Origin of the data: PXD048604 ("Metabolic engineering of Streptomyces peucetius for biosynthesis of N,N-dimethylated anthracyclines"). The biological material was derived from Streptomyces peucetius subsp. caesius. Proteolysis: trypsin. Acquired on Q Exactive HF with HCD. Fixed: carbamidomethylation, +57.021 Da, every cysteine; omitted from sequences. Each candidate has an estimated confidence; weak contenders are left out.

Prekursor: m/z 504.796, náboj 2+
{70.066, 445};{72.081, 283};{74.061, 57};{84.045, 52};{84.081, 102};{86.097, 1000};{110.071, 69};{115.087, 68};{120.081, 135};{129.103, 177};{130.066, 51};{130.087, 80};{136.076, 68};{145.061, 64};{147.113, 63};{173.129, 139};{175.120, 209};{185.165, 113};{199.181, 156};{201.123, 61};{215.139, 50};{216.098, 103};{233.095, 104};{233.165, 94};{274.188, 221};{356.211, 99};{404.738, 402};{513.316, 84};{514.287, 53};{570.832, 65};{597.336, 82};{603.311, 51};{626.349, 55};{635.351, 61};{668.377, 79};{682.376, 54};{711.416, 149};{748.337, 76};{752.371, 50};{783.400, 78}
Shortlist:
1. SLPPTPLQR (probable, 95%)
Modified residues: none
Molecular formula: C45H77N13O13
Theoretical neutral mass: 1007.5764 Da
Explained intensity: 51%
Backbone bonds with an ion: 4 of 8
Source protein: Amino acid ABC transporter permease (OGH68_24615, A0ABY6IBF1)
Location: 299-307
Interpreted peaks:
70.066: Imm-P
74.061: Imm-T
84.045: Imm-Q-NH3
86.097: Imm-L/I
173.129: a2
175.120: y1
201.123: b2
356.211: y6^2
404.738: y7^2
513.316: y4
597.336: y5-NH3
711.416: y6